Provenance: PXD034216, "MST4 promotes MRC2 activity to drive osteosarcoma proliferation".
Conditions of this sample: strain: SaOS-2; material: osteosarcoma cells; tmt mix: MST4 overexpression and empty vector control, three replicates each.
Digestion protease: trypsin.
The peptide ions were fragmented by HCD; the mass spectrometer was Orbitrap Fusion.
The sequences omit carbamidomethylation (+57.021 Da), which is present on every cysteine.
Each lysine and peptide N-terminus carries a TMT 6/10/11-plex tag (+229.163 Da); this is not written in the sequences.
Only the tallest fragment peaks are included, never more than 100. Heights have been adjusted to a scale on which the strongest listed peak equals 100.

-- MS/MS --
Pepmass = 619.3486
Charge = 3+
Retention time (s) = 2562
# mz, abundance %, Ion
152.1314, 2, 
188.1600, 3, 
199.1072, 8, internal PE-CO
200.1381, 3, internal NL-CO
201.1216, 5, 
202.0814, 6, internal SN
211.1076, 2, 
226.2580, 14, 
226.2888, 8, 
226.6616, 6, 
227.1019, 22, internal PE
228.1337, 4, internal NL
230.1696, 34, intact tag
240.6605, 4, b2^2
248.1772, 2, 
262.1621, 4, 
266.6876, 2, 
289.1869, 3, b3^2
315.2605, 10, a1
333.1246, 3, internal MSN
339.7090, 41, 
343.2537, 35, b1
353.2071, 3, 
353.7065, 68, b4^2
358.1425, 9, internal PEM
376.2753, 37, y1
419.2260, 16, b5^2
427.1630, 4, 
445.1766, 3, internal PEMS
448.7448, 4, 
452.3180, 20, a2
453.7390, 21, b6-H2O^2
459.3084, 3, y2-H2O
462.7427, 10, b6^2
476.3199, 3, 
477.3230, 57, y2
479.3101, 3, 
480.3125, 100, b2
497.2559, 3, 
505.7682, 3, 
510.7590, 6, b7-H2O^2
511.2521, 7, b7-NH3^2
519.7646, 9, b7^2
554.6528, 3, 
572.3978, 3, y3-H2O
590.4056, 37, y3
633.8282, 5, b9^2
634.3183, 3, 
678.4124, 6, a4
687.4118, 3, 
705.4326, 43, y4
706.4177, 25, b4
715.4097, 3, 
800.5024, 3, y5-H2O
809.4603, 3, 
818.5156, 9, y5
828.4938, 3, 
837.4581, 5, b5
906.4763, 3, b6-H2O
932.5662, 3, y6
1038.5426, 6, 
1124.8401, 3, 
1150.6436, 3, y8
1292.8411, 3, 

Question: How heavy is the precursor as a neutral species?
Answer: It is 1855.024 Da, since (m/z − 1.00728) × 3 gives that value.

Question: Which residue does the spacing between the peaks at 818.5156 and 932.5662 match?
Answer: The gap amounts to 114.0506; the matching residue is asparagine (N) at residue mass 114.0429.

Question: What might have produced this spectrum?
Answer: LHPEMSNLDLTK (99%)

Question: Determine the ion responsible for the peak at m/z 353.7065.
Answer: The peak at m/z 353.7065 belongs to b4^2, i.e. the first 4 residues (LHPE), charge 2+.